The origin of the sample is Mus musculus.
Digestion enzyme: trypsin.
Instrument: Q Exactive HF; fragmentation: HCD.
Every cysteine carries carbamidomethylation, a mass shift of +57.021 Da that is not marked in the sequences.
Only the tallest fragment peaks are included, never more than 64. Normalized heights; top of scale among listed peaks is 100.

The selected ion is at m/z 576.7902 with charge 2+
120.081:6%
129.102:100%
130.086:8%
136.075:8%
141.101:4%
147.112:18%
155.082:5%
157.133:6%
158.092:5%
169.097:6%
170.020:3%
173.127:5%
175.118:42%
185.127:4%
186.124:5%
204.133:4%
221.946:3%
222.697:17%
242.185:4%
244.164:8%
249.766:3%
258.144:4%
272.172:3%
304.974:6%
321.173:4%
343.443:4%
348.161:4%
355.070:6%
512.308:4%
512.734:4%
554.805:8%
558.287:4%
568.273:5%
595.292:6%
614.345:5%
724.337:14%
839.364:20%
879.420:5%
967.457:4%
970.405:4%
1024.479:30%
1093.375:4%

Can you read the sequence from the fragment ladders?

The precursor at m/z 576.7902, charge 2+, has a neutral mass of 1151.566 Da.

Reading the y ions from the C-terminus, with water plus a proton (19.018) as the start:
y1 175.118: +156.100 = R
y(n) 595.292: +420.174 = an unresolved gap
y(n) 724.337: +129.045 = E
y(n) 839.364: +115.027 = D
y(n) 967.457: +128.093 = K
y(n) 1024.479: +57.022 = G
Beyond the last y ion, up to the whole peptide (MH+): 128.09 = K

b ions: N-terminus first, starting mass one proton (1.007):
b2 186.124: +185.117 = perhaps G + K (order unknown)
b(n) 558.287: +372.163 = perhaps W + W

That gives KGKDE[420.174 Da]R; these steps do not settle the rest.

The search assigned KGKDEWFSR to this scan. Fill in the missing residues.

420.174 Da is WFS, whose residues add up to 420.180.
The peptide's calculated mass is 1151.572 Da.

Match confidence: very high, 99%
Peak annotations: 175.118 -> y1; 595.292 -> y4; 724.337 -> y5; 839.364 -> y6; 967.457 -> y7; 1024.479 -> y8; 186.124 -> b2; 558.287 -> b5; 158.092 -> y1-17; 169.097 -> b2-17; 568.273 -> precursor-17(2+); 120.081 -> immonium F